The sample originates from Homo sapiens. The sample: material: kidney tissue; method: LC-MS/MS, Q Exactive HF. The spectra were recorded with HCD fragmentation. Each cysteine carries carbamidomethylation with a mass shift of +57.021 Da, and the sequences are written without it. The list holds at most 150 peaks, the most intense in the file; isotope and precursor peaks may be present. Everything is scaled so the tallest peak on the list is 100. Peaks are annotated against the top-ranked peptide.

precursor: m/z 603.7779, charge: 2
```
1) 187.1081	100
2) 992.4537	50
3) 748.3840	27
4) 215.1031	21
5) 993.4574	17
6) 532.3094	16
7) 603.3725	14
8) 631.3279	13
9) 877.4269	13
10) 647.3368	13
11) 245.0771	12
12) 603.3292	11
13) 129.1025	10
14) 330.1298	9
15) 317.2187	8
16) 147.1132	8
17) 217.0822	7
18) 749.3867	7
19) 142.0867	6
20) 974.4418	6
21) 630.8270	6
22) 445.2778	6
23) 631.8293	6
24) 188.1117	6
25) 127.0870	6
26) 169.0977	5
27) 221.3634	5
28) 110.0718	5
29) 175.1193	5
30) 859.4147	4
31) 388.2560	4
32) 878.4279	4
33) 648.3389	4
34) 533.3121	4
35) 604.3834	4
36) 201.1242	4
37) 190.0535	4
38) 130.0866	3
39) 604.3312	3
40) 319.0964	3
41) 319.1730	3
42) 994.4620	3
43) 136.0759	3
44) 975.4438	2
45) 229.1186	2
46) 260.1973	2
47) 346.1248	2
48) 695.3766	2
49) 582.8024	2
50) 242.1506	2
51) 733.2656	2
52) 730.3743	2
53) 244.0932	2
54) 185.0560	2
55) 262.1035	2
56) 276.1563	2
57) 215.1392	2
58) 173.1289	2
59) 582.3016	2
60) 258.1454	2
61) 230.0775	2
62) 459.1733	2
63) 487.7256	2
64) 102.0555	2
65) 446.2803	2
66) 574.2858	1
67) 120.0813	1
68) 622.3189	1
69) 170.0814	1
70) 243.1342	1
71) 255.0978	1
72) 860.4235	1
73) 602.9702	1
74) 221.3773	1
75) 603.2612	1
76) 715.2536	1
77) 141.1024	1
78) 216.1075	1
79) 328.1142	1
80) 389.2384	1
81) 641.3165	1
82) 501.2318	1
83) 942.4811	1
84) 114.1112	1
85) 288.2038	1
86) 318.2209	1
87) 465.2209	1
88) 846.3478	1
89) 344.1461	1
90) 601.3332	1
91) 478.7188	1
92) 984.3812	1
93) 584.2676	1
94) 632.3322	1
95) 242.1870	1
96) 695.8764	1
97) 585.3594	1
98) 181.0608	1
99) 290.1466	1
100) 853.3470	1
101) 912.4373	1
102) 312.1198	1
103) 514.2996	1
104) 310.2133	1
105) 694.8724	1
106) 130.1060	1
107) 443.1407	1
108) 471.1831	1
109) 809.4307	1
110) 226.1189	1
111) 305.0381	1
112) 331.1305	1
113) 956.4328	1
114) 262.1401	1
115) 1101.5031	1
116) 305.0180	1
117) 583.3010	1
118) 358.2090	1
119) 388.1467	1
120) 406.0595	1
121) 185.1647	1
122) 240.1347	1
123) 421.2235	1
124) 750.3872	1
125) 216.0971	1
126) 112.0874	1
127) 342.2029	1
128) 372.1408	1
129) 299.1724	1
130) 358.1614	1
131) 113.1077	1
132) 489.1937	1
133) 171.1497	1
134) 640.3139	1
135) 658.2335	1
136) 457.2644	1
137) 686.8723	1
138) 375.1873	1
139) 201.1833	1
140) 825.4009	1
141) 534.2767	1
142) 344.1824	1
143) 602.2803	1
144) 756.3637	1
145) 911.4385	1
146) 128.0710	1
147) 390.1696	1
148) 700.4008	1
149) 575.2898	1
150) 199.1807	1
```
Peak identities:
ion	m/z
y1	147.1132
y2	260.1973
y3	317.2187
y4	388.2560
y5	445.2778
y6	532.3094
y7	647.3368
y8	748.3840
y9	877.4269
y10	992.4537
b2	215.1031
b3	330.1298
b4	459.1733
y1-H2O	129.1025
y1-NH3	130.0866
y2-H2O	242.1870
y6-H2O	514.2996
y6-NH3++	258.1454
y8-H2O	730.3743
y9-H2O	859.4147
y10-H2O	974.4418
y10-H2O++	487.7256
b3-H2O	312.1198
a2	187.1081
internal-SGA	216.0971
internal-TD	217.0822
internal-AGL	242.1506
internal-DE	245.0771
internal-GAGL	299.1724
internal-DET-H2O	328.1142
internal-VDE	344.1461
internal-DET	346.1248
imm. E	102.0555
y1-H2O iso1	130.1060
a2 iso1	188.1117
b2 iso1	216.1075
y3 iso1	318.2209
b3 iso1	331.1305
y5 iso1	446.2803
y6 iso1	533.3121
y7 iso1	648.3389
y8 iso1	749.3867
y8 iso2	750.3872
y9-H2O iso1	860.4235
y9 iso1	878.4279
y10-H2O iso1	975.4438
y10 iso1	993.4574
y10 iso2	994.4620
Ranked matches: {"DVDETDSGAGLK": "99%"}
PTMs: none
Formula: C48H79N13O23
Monoisotopic mass: 1205.5412 Da
Order taken from the database: D1-V2